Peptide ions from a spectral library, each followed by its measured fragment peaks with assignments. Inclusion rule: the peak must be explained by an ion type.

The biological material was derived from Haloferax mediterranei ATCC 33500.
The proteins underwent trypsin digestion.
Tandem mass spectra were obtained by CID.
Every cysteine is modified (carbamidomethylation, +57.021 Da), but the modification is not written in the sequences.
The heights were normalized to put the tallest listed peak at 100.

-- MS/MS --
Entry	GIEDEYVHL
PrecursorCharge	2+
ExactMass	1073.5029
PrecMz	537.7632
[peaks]
- 72.080 : 60.5 Imm-V
- 84.043 : 8.1 Imm-E-H2O
- 86.094 : 45.5 Imm-L/I
- 87.098 : 9.0 Imm-L/I+i
- 102.054 : 18.1 Imm-E
- 110.068 : 9.9 Imm-H
- 136.073 : 16.4 Imm-Y
- 143.117 : 100.0 a2
- 171.113 : 68.2 b2
- 269.161 : 34.7 y2
- 368.230 : 9.3 y3
- 531.290 : 20.3 y4
- 775.354 : 31.3 y6
- 904.400 : 41.3 y7
ID confidence: 98%

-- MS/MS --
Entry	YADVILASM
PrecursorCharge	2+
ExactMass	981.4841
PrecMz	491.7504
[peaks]
- 72.079 : 36.3 Imm-V
- 86.096 : 14.6 Imm-L/I
- 104.052 : 11.7 Imm-M
- 136.077 : 14.1 Imm-Y
- 150.057 : 56.5 y1
- 207.110 : 33.4 a2
- 219.075 : 10.0 y2-H2O
- 235.110 : 6.0 b2
- 237.089 : 100.0 y2
- 290.113 : 10.3 y3-H2O
- 308.128 : 6.9 y3
- 328.187 : 5.5 int(DVI)
- 350.136 : 8.8 b3
- 403.201 : 12.1 y4-H2O
- 421.210 : 20.6 y4
- 482.744 : 20.3 precursor-H2O²⁺
- 534.294 : 11.3 y5
- 562.284 : 15.6 b5
- 675.372 : 9.6 b6
- 833.438 : 6.2 b8
ID confidence: 99%